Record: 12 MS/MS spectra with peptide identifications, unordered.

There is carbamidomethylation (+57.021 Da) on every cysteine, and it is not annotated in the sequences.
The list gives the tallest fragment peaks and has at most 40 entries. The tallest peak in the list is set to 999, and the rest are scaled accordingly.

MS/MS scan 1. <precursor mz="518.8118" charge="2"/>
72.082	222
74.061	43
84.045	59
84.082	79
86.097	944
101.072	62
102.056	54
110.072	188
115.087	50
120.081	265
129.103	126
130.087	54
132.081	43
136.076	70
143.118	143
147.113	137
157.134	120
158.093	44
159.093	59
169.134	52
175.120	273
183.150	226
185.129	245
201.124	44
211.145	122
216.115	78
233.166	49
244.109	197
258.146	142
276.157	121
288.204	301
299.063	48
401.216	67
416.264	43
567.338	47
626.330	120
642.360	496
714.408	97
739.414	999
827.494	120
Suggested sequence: LALPPEALGR - 99%
Modified residues: none
Monoisotopic mass: 1035.6077 Da
Backbone bonds with an ion: 5 of 9
Protein: Glycerate 2-kinase (garK, A0ABY3YVX4)
Fragment matches: 84.045: imm(E-H2O), 86.097: imm(L/I), 102.056: imm(E), 157.134: a2, 158.093: y1-NH3, 175.120: y1, 183.150: internal LP-CO, 185.129: b2, 211.145: internal LP, 416.264: y4, 642.360: y6, 739.414: y7

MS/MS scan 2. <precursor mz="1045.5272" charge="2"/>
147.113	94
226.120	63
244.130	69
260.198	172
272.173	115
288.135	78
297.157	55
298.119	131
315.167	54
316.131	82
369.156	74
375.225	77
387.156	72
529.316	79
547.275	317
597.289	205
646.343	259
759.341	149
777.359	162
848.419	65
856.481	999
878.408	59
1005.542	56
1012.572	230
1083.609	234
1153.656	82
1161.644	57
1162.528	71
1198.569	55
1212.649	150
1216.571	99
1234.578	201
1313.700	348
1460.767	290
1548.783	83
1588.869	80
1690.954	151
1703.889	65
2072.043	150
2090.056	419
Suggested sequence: EWADKFTEAGVPIVGDDIK - 99%
Modified residues: none
Monoisotopic mass: 2089.0368 Da
Backbone bonds with an ion: 14 of 18
Protein: Inositol-3-phosphate synthase (ino1, A0ABY3Z214)
Fragment matches: 147.113: y1, 244.130: internal DK, 260.198: y2, 288.135: a2, 298.119: b2-H2O, 315.167: internal ADK, 316.131: b2, 369.156: b3-H2O, 375.225: y3, 387.156: internal VGDD, 547.275: y5, 597.289: internal PIVGDD, 646.343: y6, 759.341: b6-H2O, 777.359: b6, 856.481: y8, 878.408: b7, 1012.572: y10, 1083.609: y11, 1212.649: y12, 1216.571: b11-H2O, 1234.578: b11, 1313.700: y13, 1460.767: y14, 1588.869: y15, 1703.889: y16, 2090.056: precursor

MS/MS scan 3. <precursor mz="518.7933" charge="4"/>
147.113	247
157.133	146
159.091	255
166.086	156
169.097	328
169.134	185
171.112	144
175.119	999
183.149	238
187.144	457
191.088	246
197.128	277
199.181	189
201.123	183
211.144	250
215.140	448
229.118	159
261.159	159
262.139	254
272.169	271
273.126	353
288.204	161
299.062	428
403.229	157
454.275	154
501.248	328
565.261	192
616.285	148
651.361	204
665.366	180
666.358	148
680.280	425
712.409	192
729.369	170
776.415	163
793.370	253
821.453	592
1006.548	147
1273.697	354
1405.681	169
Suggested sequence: LLGETSVVPAVNQIELHPR - 90%
Modified residues: none
Monoisotopic mass: 2071.1426 Da
Backbone bonds with an ion: 5 of 18
Protein: Oxidoreductase (SRIMR7_06820, A0ABY3YW23)
Fragment matches: 175.119: y1, 199.181: a2, 272.169: y2, 651.361: y5, 821.453: y15-H2O 2+, 1006.548: y8, 1273.697: y11

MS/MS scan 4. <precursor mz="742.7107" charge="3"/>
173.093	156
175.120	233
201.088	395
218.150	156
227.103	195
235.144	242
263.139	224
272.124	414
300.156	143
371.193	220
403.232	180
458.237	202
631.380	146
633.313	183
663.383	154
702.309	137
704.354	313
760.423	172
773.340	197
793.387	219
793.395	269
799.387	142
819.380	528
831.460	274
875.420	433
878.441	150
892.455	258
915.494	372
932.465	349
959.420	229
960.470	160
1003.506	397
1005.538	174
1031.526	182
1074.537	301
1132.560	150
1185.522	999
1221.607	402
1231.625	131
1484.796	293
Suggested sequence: AEAVVEAEPVAEAEAESQVVAK - 90%
Modified residues: none
Monoisotopic mass: 2225.1063 Da
Backbone bonds with an ion: 9 of 21
Protein: von Willebrand factor type A domain protein (SRIMR7_20300, A0ABY3Z3F5)
Fragment matches: 173.093: a2, 201.088: b2, 218.150: y2, 272.124: b3, 300.156: internal EAV, 371.193: b4, 631.380: y6, 760.423: y7, 799.387: b8, 831.460: y8, 1231.625: y12

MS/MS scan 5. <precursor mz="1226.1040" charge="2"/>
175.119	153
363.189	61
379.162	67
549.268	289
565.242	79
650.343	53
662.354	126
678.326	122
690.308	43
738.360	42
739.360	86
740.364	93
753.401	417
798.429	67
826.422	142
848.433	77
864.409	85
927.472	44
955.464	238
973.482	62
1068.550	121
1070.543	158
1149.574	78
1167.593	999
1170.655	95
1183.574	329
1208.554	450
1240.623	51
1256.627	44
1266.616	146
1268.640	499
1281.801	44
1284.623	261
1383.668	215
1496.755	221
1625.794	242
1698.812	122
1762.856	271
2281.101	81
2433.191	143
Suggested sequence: VAGFGGSLHELDTPPGYPGGGPAAAR - 90%
Modified residues: none
Monoisotopic mass: 2450.1979 Da
Backbone bonds with an ion: 11 of 25
Protein: dTDP-6-deoxy-L-talose 4-dehydrogenase (NAD(P)(+)) (tal1, A0ABY3YZP2)
Fragment matches: 175.119: y1, 740.364: y16-NH3 2+, 753.401: y9, 798.429: a9, 826.422: b9, 927.472: a10, 955.464: b10, 973.482: y11, 1068.550: b11, 1070.543: y12, 1167.593: y13, 1183.574: b12, 1256.627: a13, 1266.616: b13-H2O, 1268.640: y14, 1284.623: b13, 1383.668: y15, 1496.755: y16, 1625.794: y17, 1698.812: b17, 1762.856: y18, 2281.101: y24

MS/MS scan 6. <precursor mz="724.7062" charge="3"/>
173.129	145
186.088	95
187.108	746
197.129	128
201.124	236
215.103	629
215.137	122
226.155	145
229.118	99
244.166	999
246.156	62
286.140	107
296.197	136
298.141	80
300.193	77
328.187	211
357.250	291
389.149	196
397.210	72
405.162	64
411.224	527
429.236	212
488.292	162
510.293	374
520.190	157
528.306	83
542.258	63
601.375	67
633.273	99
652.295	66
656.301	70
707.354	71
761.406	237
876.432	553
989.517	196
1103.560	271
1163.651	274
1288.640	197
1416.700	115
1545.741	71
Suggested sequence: DVITVVEGAGQNLDCIMLPK - 99%
Modified residues: only the fixed ones
Monoisotopic mass: 2171.0966 Da
Backbone bonds with an ion: 15 of 19
Protein: Malyl-CoA lyase (mcl1, A0ABY3Z085)
Fragment matches: 173.129: internal TV-CO, 186.088: internal GQ, 187.108: a2, 197.129: internal IT-H2O, 201.124: internal TV, 215.103: b2, 215.137: internal IT, 226.155: y2-H2O, 229.118: internal VE, 244.166: y2, 286.140: internal VEG, 300.193: a3, 328.187: b3, 357.250: y3, 389.149: internal LDC, 405.162: internal CIM, 411.224: b4-H2O, 429.236: b4, 488.292: y4, 510.293: b5-H2O, 520.190: internal DCIM, 528.306: b5, 601.375: y5, 761.406: y6, 876.432: y7, 989.517: y8, 1103.560: y9, 1288.640: y11, 1416.700: y13, 1545.741: y14

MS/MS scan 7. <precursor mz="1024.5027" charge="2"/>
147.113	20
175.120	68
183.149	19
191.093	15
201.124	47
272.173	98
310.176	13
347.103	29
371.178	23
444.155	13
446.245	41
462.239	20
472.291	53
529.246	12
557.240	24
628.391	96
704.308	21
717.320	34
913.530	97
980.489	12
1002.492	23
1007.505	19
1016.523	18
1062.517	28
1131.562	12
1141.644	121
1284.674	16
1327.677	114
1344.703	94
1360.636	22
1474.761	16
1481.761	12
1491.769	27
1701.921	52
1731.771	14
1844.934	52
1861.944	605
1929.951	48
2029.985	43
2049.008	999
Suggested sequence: ADCPLFPVGGYQDRPTVR - 90%
Modified residues: only the fixed ones
Monoisotopic mass: 2046.9945 Da
Backbone bonds with an ion: 8 of 17
Protein: 15-cis-phytoene desaturase (pds1, A0ABY3YS29)
Fragment matches: 175.120: y1, 201.124: internal TV, 347.103: b3, 371.178: internal CPL, 444.155: b4, 472.291: y4, 529.246: a5, 557.240: b5, 628.391: y5, 704.308: b6, 1016.523: y8-H2O, 1131.562: y10-NH3, 1327.677: y12-NH3, 1344.703: y12, 1491.769: y13, 1701.921: y15, 1861.944: y16

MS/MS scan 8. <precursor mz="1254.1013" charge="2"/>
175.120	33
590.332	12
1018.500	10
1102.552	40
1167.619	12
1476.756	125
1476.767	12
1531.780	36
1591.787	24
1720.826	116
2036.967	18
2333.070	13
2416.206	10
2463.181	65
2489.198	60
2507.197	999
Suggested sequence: TAVAELSDEDFARPSGCAGWLVR - 90%
Modified residues: only the fixed ones
Monoisotopic mass: 2506.1911 Da
Backbone bonds with an ion: 6 of 22
Protein: Mycothiol-dependent maleylpyruvate isomerase metal-binding domain-containing protein (SRIMR7_37675, A0ABY3ZCN6)
Fragment matches: 175.120: y1, 1018.500: y18 2+, 1102.552: y10, 1476.756: y13, 1591.787: y14, 1720.826: y15, 2507.197: precursor

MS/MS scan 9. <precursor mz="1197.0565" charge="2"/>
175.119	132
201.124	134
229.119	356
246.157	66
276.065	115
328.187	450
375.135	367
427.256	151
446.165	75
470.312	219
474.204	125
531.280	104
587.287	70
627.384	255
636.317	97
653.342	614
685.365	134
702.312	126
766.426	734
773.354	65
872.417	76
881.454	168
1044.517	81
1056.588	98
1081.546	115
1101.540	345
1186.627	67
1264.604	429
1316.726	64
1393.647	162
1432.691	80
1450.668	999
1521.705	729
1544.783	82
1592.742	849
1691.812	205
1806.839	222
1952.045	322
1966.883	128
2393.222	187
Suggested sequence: DLVVCDVAAGEYGYDLPYFAR - 99%
Modified residues: only the fixed ones
Monoisotopic mass: 2392.1045 Da
Backbone bonds with an ion: 17 of 20
Protein: Mandelate racemase (mdlA, A0ABY3YWK1)
Fragment matches: 175.119: y1, 201.124: a2, 229.119: b2, 246.157: y2, 276.065: internal CD, 328.187: b3, 375.135: internal VCD, 427.256: b4, 474.204: internal VVCD, 587.287: b5, 636.317: y5-NH3, 653.342: y5, 702.312: b6, 766.426: y6, 872.417: b8, 881.454: y7, 1044.517: y8, 1101.540: y9, 1264.604: y10, 1393.647: y11, 1450.668: y12, 1521.705: y13, 1592.742: y14, 1691.812: y15, 1806.839: y16, 1966.883: y17

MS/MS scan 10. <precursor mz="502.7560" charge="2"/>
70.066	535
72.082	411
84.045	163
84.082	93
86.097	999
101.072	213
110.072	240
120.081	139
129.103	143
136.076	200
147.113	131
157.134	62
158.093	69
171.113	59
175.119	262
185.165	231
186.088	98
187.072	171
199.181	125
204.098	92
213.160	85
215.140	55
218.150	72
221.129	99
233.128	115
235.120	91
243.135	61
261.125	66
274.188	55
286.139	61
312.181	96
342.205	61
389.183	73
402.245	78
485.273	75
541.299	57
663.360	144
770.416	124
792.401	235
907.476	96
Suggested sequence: ILDAQPYQG - 90%
Modified residues: none
Monoisotopic mass: 1003.4975 Da
Backbone bonds with an ion: 3 of 8
Protein: Transcription elongation factor GreA (greA, A0ABY3Z1D4)
Fragment matches: 70.066: imm(P), 84.045: imm(Q-NH3), 86.097: imm(L/I), 101.072: imm(Q), 136.076: imm(Y), 186.088: y2-H2O, 187.072: y2-NH3, 199.181: a2, 204.098: y2, 342.205: b3, 389.183: internal QPY, 541.299: b5

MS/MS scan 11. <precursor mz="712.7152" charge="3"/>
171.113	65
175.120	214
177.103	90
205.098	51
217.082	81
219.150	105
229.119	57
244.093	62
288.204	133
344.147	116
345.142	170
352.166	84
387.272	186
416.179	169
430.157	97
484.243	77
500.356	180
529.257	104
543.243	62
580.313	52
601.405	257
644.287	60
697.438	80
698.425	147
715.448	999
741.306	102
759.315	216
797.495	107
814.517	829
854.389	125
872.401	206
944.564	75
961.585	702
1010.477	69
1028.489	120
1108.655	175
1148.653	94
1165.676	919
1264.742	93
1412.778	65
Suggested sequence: TDQALDDLVGFFVNTLVLR - 99%
Modified residues: none
Monoisotopic mass: 2135.1263 Da
Backbone bonds with an ion: 16 of 18
Protein: Tyrocidine synthase 3 (tycC3, A0ABY3YY77)
Fragment matches: 175.120: y1, 177.103: internal GF-CO, 205.098: internal GF, 217.082: b2, 229.119: internal LD, 244.093: internal DQ, 288.204: y2, 344.147: internal LDD, 345.142: b3, 352.166: internal GFF, 387.272: y3, 416.179: b4, 500.356: y4, 601.405: y5, 644.287: b6, 697.438: y6-H2O, 698.425: y6-NH3, 715.448: y6, 741.306: b7-H2O, 759.315: b7, 797.495: y7-NH3, 814.517: y7, 854.389: b8-H2O, 872.401: b8, 944.564: y8-NH3, 961.585: y8, 1010.477: b10-H2O, 1028.489: b10, 1108.655: y9, 1148.653: y10-NH3, 1165.676: y10, 1264.742: y11

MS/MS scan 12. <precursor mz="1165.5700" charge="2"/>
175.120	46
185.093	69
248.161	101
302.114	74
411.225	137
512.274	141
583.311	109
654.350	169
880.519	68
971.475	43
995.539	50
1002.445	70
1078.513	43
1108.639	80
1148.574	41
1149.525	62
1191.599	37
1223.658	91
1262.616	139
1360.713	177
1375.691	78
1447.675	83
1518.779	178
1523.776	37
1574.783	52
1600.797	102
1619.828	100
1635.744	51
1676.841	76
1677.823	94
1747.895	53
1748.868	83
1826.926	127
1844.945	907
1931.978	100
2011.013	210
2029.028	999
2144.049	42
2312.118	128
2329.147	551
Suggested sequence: WDPSPAGTSAHDLDLIAATYTK - 99%
Modified residues: none
Monoisotopic mass: 2329.1226 Da
Backbone bonds with an ion: 18 of 21
Protein: General stress protein 16U (yceD3, A0ABY3YYY0)
Fragment matches: 185.093: internal PS, 248.161: y2, 302.114: b2, 411.225: y3, 512.274: y4, 583.311: y5, 654.350: y6, 880.519: y8, 995.539: y9, 1108.639: y10, 1223.658: y11, 1360.713: y12, 1518.779: y14, 1619.828: y15, 1676.841: y16, 1747.895: y17, 1826.926: y18-H2O, 1844.945: y18, 1931.978: y19, 2011.013: y20-H2O, 2029.028: y20, 2144.049: y21

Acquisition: Organism(s): Streptomyces rimosus subsp. rimosus. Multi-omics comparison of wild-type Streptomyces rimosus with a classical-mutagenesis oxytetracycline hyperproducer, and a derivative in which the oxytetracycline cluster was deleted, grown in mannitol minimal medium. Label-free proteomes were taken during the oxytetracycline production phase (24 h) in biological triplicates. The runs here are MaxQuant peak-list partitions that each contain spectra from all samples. Protein digestion was performed with trypsin. The mass spectrometer was Q Exactive HF. Peaks come from MaxQuant's processed lists, in which most multiply charged fragments are given as 1+.